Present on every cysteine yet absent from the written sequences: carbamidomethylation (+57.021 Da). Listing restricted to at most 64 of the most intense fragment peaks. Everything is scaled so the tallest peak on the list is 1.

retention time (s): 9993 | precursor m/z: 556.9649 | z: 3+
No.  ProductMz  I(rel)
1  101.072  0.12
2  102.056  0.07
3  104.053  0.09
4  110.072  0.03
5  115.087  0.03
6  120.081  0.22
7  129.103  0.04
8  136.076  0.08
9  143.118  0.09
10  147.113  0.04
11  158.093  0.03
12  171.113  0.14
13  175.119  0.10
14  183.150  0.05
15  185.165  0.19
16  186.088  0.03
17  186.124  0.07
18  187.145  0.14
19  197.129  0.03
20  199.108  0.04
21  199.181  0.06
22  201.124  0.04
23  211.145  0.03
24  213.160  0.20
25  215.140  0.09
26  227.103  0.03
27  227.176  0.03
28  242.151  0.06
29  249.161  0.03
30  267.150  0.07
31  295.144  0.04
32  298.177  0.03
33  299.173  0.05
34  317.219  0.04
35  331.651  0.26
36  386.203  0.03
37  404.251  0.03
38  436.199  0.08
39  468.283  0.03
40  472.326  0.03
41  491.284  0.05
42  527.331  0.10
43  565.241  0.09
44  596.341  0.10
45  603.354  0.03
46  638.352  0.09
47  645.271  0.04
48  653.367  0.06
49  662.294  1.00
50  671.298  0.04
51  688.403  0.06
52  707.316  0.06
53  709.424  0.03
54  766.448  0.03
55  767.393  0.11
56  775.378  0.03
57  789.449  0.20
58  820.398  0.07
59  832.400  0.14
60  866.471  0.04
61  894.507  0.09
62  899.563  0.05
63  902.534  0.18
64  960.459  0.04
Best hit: LGAPLSGLQGLPECTR
How sure: high, 99%
PTMs: only the fixed ones
Elemental formula: C71H121N21O23S
Precursor error: +3.8 ppm
Protein: PDZ and LIM domain protein 4 (PDLIM4, P50479)
Taxon: Homo sapiens
Neutral mass: 1667.873 Da
Residues the ladder does not order: L1-G2, P4-G7, C14-T15
Matched peaks:
| m/z | ion |
|---|---|
| 662.294 | y5 |
| 331.651 | y5^2+ |
| 832.400 | y7 |
| 171.113 | b2 |
| 101.072 | imm(Q) |
| 175.119 | y1 |
| 596.341 | b7 |
| 565.241 | y4 |
| 894.507 | b10 |
| 143.118 | a2 |
| 436.199 | y3 |
| 102.056 | imm(E) |
| 242.151 | b3 |
| 183.150 | PL-CO internal |
| 299.173 | GLQ internal |
| 199.108 | PE-CO internal |
| 960.459 | y8 |
| 201.124 | LS internal |
| 645.271 | y5-NH3 |
| 186.088 | QG internal |
| 468.283 | PLSGL internal |
| 775.378 | y6 |
| 709.424 | b8 |
| 211.145 | PL internal |
| 298.177 | PLS internal |
| 158.093 | y1-NH3 |
| 386.203 | SGLQ internal |
| 227.103 | PE internal |

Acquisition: The sample was prepared from Homo sapiens. Recorded for this sample: strain: HMEC; material: cell line. Proteins were cut into peptides with trypsin. Acquired with HCD fragmentation.